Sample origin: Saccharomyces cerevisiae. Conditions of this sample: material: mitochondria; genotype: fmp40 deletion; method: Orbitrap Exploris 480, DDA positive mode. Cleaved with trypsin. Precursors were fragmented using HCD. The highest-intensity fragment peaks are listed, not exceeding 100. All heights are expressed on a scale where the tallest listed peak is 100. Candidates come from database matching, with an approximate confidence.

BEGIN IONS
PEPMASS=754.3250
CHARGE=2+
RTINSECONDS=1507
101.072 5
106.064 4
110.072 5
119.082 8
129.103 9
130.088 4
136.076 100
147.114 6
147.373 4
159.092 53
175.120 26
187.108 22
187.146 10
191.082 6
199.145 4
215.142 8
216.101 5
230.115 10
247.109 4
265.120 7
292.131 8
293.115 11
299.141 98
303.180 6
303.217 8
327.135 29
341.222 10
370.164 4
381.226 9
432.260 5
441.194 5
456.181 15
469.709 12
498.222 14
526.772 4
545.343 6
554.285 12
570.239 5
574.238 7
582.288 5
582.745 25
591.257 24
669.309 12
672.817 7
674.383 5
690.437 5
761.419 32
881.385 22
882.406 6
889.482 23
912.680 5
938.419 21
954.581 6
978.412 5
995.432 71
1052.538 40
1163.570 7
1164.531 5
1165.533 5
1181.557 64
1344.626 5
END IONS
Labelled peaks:
| m/z | ion |
|---|---|
| 175.120 | y1+ +R |
| 303.180 | y2+ +Q |
| 554.285 | y4+ +NH |
| 669.309 | y5+ +D |
| 881.385 | y7+ +PD |
| 441.194 | y7++ |
| 938.419 | y8+ +G |
| 469.709 | y8++ |
| 995.432 | y9+ +G |
| 498.222 | y9++ |
| 591.257 | y10++ +W |
| 327.135 | b2+ +YY |
| 570.239 | b4+ +WG |
| 978.412 | y9-NH3+ |
| 582.745 | y10-NH3++ |
| 299.141 | a2+ |
| 101.072 | immonium Q |
| 110.072 | immonium H |
| 136.076 | immonium Y |
| 159.092 | immonium W |
Match: YYWGGPDDNHQR, 99%
Mods: none; Cleavages seen: 8 of 11; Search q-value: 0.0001; Taxon: Saccharomyces cerevisiae